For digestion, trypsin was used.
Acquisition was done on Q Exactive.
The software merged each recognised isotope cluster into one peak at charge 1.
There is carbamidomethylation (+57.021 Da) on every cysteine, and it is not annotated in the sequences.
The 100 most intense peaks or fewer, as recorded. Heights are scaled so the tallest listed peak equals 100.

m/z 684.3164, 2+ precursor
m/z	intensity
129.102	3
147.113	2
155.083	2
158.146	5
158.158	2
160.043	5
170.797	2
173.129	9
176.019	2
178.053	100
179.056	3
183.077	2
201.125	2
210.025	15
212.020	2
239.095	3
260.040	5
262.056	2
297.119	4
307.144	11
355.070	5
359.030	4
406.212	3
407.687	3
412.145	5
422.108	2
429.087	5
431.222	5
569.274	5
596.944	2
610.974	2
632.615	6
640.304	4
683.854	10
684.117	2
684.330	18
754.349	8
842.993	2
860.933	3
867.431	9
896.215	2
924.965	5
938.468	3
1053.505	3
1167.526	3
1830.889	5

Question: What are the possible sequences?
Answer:
1. EANDALNAYVCK, probability 99%

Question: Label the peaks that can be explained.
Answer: 129.102 -> y1-H2O; 147.113 -> y1; 183.077 -> b2-H2O; 297.119 -> b3-H2O; 307.144 -> y2; 406.212 -> y3; 412.145 -> b4-H2O; 569.274 -> y4; 640.304 -> y5; 754.349 -> y6; 867.431 -> y7; 938.468 -> y8; 1053.505 -> y9; 1167.526 -> y10

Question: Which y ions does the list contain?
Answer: y1, y2, y3, y4, y5, y6, y7, y8, y9 and y10.

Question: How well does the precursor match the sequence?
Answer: The theoretical m/z is 684.3166, which gives an error of -0.3 ppm.

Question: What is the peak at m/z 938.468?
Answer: m/z 938.468, ion y8, the last 8 residues (ALNAYVCK), charge 1+.